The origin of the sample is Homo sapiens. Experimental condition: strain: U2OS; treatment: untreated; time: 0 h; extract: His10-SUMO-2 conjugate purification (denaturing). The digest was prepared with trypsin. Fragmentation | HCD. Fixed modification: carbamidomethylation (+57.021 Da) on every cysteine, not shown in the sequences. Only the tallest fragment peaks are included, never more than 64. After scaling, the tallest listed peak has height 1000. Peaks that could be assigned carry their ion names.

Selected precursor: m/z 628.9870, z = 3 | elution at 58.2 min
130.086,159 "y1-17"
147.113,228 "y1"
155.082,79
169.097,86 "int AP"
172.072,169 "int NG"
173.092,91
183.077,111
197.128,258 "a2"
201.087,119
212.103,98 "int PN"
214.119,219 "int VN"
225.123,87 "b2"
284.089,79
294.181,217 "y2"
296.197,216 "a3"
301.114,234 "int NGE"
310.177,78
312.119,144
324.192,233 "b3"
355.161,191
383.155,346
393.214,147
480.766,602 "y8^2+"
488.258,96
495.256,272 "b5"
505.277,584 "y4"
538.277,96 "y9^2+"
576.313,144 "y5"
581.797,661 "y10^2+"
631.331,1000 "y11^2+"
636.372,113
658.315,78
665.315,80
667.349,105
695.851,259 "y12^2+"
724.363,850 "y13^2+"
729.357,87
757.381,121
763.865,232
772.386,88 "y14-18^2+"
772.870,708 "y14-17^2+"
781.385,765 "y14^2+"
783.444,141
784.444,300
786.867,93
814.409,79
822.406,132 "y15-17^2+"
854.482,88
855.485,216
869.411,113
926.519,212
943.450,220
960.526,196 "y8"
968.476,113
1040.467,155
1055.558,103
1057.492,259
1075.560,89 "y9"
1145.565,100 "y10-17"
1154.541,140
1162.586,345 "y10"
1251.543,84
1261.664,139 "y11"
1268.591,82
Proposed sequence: (pyro)-QLVNGEVSDERVAPNFK 0.99
Mods: cyclisation to pyroglutamate on the N-terminus | Molecular formula: C82H129N23O28 | Theoretical neutral mass: 1883.9377 Da | Precursor error: +0.8 ppm | Explained intensity: 66% | Cleavages seen: 12 of 16 | Protein: Remodeling and spacing factor 1 (RSF1, Q96T23) | Position in protein: 440-456 | Organism: Homo sapiens | Measured neutral mass: 1883.939 Da | Residues whose order the peaks leave open: Q1-L2, E10-V12, P14-N15